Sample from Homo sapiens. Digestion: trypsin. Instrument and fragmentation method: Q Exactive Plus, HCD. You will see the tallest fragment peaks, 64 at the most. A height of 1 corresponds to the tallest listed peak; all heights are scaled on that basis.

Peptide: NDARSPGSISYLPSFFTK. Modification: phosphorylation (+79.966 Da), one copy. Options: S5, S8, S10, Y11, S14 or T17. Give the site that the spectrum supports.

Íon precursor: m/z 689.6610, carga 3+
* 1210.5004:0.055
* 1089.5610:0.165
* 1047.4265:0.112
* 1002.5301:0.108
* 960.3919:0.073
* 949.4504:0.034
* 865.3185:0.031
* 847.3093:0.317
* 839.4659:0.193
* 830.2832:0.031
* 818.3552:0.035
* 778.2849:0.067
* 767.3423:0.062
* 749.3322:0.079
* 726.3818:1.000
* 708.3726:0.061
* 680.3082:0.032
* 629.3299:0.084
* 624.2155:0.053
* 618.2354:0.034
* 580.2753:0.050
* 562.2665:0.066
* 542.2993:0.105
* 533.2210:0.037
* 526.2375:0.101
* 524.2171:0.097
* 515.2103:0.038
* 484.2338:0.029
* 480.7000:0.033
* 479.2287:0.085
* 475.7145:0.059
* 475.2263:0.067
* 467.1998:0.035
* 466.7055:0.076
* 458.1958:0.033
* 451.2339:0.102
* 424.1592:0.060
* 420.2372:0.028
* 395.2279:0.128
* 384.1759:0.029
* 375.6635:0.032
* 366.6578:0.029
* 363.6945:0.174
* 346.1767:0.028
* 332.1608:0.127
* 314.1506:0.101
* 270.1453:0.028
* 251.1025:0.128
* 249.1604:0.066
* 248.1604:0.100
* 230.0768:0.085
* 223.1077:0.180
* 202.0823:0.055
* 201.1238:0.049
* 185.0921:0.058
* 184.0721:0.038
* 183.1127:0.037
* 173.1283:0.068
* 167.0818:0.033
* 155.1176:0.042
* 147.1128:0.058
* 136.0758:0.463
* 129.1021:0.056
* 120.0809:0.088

The observation of b5 at 624.2155 and b7 at 778.2849 is consistent with S5 and inconsistent with S8. b5 at 624.2155, b7 at 778.2849 and y9 at 1089.5610 will fit S5 but will not fit S10. The observation of b7 at 778.2849, y8 at 1002.5301 and y9 at 1089.5610 is consistent with S5 and inconsistent with Y11. The site turns out to be S5: NDARS[+79.9663]PGSISYLPSFFTK.

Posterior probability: 0.99
Labelled peaks:
mz,ion
147.1128,y1
248.1604,y2
395.2279,y3
542.2993,y4
629.3299,y5
726.3818,y6
363.6945,y6++
839.4659,y7
420.2372,y7++
1002.5301,y8
1089.5610,y9
230.0768,b2
624.2155,b5
778.2849,b7
865.3185,b8
533.2210,b10++
129.1021,y1-H2O
708.3726,y6-H2O
526.2375,b5-H3PO4
680.3082,b7-H3PO4
767.3423,b8-H3PO4
847.3093,b8-H2O
384.1759,b8-H3PO4++
424.1592,b8-H2O++
960.3919,b9-H2O
480.7000,b9-H2O++
1047.4265,b10-H2O
484.2338,b10-H3PO4++
524.2171,b10-H2O++
202.0823,a2
167.0818,internal PS-H2O
173.1283,internal SI-CO
183.1127,internal SI-H2O
185.0921,internal PS
201.1238,internal SI
223.1077,internal SY-CO
251.1025,internal SY
314.1506,internal PSF-H2O
332.1608,internal PSF
479.2287,internal PSFF
580.2753,internal PSFFT
120.0809,Imm-F
136.0758,Imm-Y